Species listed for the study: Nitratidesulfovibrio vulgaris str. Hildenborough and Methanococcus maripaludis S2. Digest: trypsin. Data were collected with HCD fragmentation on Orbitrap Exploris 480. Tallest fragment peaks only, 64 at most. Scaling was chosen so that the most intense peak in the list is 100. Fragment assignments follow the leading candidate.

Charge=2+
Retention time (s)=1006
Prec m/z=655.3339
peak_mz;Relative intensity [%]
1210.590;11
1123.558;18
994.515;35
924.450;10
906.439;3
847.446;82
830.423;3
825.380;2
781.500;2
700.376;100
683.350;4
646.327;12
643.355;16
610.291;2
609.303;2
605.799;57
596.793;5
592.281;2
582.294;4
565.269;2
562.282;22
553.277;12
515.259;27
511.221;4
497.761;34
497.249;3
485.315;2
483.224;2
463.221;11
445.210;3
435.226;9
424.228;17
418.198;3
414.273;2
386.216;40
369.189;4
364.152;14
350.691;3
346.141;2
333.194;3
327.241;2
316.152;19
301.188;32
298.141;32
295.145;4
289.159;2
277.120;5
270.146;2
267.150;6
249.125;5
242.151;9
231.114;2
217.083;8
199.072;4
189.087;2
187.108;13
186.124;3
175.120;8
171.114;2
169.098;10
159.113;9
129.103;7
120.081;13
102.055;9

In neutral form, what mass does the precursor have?
Take the m/z, subtract 1.00728, multiply what remains by 2, and you get 1308.653 Da.

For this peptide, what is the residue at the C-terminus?
Residue: arginine (R).

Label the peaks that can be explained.
| m/z | ion |
|---|---|
| 700.376 | y(6) |
| 847.446 | y(7) |
| 605.799 | y(10)++ |
| 386.216 | y(3) |
| 994.515 | y(8) |
| 497.761 | y(8)++ |
| 298.141 | b(3)-H2O |
| 515.259 | y(4) |
| 562.282 | y(9)++ |
| 316.152 | b(3) |
| 1123.558 | y(9) |
| 424.228 | y(7)++ |
| 643.355 | y(5) |
| 364.152 | int(SEF) |
| 187.108 | b(2) |
| 120.081 | imm. F |
| 553.277 | y(9)-H2O++ |
| 646.327 | precursor-H2O++ |
| 463.221 | b(4) |
| 1210.590 | y(10) |
| 924.450 | b(8) |
| 169.098 | b(2)-H2O |
| 435.226 | a(4) |
| 159.113 | a(2) |
| 102.055 | imm. E |
| 217.083 | int(SE) |
| 175.120 | y(1) |
| 267.150 | int(FF-CO) |
| 596.793 | y(10)-H2O++ |
| 277.120 | int(EF) |
| 249.125 | int(EF-CO) |
| 199.072 | int(SE-H2O) |
| 511.221 | int(SEFF) |
| 369.189 | y(3)-NH3 |
| 683.350 | y(6)-NH3 |
| 295.145 | int(FF) |
| 582.294 | a(5) |
| 186.124 | int(GK) |
| 906.439 | b(8)-H2O |
| 830.423 | y(7)-NH3 |
| 350.691 | y(6)++ |
| 333.194 | int(FGK) |
| 445.210 | b(4)-H2O |
| 497.249 | y(4)-H2O |
| 610.291 | b(5) |
| 346.141 | int(SEF-H2O) |
| 189.087 | int(SE-CO) |
| 592.281 | b(5)-H2O |

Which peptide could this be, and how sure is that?
VSEFFGKEPNR, very high, 99%